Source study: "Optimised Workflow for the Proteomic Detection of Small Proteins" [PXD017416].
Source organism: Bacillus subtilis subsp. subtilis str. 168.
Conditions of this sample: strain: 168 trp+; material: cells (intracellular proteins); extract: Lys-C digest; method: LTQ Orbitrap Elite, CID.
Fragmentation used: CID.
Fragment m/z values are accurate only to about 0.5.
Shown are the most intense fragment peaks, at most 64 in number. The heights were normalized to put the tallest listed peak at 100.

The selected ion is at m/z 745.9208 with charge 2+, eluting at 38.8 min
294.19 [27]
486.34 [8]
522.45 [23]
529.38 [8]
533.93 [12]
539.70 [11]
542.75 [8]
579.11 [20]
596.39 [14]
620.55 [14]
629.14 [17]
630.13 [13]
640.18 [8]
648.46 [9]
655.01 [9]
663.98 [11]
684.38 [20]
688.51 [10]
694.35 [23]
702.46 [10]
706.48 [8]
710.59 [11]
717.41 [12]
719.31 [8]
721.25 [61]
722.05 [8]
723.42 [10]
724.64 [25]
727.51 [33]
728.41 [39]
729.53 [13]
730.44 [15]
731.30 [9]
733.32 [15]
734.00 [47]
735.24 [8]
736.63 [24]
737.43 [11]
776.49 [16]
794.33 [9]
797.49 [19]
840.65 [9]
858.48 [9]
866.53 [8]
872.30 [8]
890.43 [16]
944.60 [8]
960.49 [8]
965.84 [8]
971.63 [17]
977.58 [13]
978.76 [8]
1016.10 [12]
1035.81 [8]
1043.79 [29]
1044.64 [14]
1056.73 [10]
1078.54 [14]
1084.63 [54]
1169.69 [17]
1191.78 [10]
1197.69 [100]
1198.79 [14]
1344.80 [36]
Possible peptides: {"GRLNNEISSLIFK": 0.98}
Modifications: none
Error: +1.2 ppm
Cleavages seen: 7 of 12
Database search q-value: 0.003
Protein match: Phosphoribosylaminoimidazole-succinocarboxamide synthase (purC, P12046)
Protein positions: 49-61
Precursor neutral mass: 1489.827 Da
Residues whose order the peaks leave open: R2-E6
Annotated peaks:
294.19 [27] "y2"
486.34 [8] "b9 2+"
522.45 [23] "?"
529.38 [8] "?"
533.93 [12] "?"
539.70 [11] "?"
542.75 [8] "b10 2+"
579.11 [20] "?"
596.39 [14] "?"
620.55 [14] "?"
629.14 [17] "?"
630.13 [13] "?"
640.18 [8] "?"
648.46 [9] "?"
655.01 [9] "?"
663.98 [11] "?"
684.38 [20] "b6"
688.51 [10] "?"
694.35 [23] "y6"
702.46 [10] "?"
706.48 [8] "?"
710.59 [11] "?"
717.41 [12] "y12 2+"
719.31 [8] "?"
721.25 [61] "?"
722.05 [8] "?"
723.42 [10] "?"
724.64 [25] "?"
727.51 [33] "?"
728.41 [39] "?"
729.53 [13] "?"
730.44 [15] "?"
731.30 [9] "?"
733.32 [15] "?"
734.00 [47] "?"
735.24 [8] "?"
736.63 [24] "?"
737.43 [11] "?"
776.49 [16] "?"
794.33 [9] "?"
797.49 [19] "b7"
840.65 [9] "?"
858.48 [9] "?"
866.53 [8] "b8-H2O"
872.30 [8] "?"
890.43 [16] "?"
944.60 [8] "?"
960.49 [8] "?"
965.84 [8] "?"
971.63 [17] "b9"
977.58 [13] "?"
978.76 [8] "?"
1016.10 [12] "?"
1035.81 [8] "?"
1043.79 [29] "?"
1044.64 [14] "?"
1056.73 [10] "?"
1078.54 [14] "?"
1084.63 [54] "b10"
1169.69 [17] "a11"
1191.78 [10] "?"
1197.69 [100] "b11"
1198.79 [14] "b11 iso1"
1344.80 [36] "b12"